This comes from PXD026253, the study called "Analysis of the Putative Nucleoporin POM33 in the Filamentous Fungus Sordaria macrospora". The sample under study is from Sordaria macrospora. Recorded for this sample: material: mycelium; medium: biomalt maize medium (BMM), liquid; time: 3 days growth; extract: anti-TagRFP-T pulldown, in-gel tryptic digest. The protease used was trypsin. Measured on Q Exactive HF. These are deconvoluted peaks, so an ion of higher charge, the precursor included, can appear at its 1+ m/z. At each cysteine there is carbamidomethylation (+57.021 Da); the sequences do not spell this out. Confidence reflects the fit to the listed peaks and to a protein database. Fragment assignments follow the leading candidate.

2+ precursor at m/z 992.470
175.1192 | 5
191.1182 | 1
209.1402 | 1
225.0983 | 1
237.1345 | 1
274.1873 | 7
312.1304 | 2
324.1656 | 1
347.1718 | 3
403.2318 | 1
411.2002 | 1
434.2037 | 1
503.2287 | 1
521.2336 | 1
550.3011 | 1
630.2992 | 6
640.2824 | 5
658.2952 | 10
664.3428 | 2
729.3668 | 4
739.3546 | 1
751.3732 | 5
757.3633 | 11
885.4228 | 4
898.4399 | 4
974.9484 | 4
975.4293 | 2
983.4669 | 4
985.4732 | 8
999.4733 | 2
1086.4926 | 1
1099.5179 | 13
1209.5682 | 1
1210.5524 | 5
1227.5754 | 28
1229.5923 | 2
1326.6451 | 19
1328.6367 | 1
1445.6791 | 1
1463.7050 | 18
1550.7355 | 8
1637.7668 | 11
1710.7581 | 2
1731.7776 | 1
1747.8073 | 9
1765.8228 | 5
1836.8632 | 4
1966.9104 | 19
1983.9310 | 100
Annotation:
y1	175.1192
y2	274.1873
y3	403.2318
y4	550.3011
y5	664.3428
y6	751.3732
y7	898.4399
y8	985.4732
y9	1099.5179
y10	1227.5754
y11	1326.6451
y12	1463.7050
y13	1550.7355
y14	1637.7668
y15	1765.8228
y16	1836.8632
b3	347.1718
b4	434.2037
b5	521.2336
b6	658.2952
b7	757.3633
b8	885.4228
b9	999.4733
b10	1086.4926
b15	1710.7581
y10-H2O	1209.5682
y10-NH3	1210.5524
y15-H2O	1747.8073
b5-H2O	503.2287
b6-H2O	640.2824
b7-H2O	739.3546
a2	191.1182
a6	630.2992
a7	729.3668
p-H2O^2	983.4669
p	1983.9310
int(HV-CO)	209.1402
int(SH)	225.0983
int(HV)	237.1345
int(SSH)	312.1304
int(SHV)	324.1656
int(SSHV)	411.2002
Match: FAQSSHVQNSFSNFEVR
P(correct): 99%
Elemental formula: C87H126N26O28; Monoisotopic mass: 1982.9235 Da; Backbone bonds with an ion: 16 of 16; Protein: Nucleoporin POM33 (SMACR_00774, A0A8S8ZVA8); Protein positions: 222-238; Taxon: Sordaria macrospora; Observed mass: 1982.925 Da; Residues whose order the peaks leave open: none